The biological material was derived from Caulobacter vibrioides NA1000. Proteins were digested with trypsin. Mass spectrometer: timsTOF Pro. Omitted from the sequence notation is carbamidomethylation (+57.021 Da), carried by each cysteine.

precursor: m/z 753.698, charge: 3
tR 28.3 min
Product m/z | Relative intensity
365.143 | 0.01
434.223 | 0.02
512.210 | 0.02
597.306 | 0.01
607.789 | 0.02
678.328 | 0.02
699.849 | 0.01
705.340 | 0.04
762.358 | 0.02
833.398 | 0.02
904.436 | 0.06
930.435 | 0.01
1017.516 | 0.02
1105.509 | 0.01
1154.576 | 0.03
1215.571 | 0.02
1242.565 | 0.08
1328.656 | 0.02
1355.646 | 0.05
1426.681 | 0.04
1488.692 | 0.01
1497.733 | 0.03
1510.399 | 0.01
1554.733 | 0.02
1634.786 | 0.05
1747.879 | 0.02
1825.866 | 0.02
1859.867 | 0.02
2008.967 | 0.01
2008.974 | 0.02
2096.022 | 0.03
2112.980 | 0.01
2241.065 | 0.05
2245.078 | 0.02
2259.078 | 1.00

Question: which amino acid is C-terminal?
K = lysine.

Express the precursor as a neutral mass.
It comes to 2258.072 Da, via (m/z − 1.00728) × 3.

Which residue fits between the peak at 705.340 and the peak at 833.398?
Peak-to-peak difference 128.058; matches glutamine (Q), residue mass 128.059.

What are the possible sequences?
YSNFLHGQSAHIAQGVDATDK
ID confidence: very strong, 99%

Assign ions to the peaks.
b3 (365.14) | y4 (434.22) | b4 (512.21) | b12++ (678.33) | y7 (705.34) | b6 (762.36) | y8 (833.40) | y9 (904.44) | y10 (1017.52) | b10 (1105.51) | y11 (1154.58) | b11 (1242.57) | b12 (1355.65) | b13 (1426.68) | y15 (1497.73) | b14 (1554.73) | y16 (1634.79) | y17 (1747.88) | b17 (1825.87) | y19 (2008.97) | y20 (2096.02) | b20 (2112.98) | precursor (2259.08)

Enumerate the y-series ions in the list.
y4, y7, y8, y9, y10, y11, y15, y16, y17, y19 and y20.

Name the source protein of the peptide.
Methionine adenosyltransferase (metK, A0A0H3C5U2), residues 107 to 127.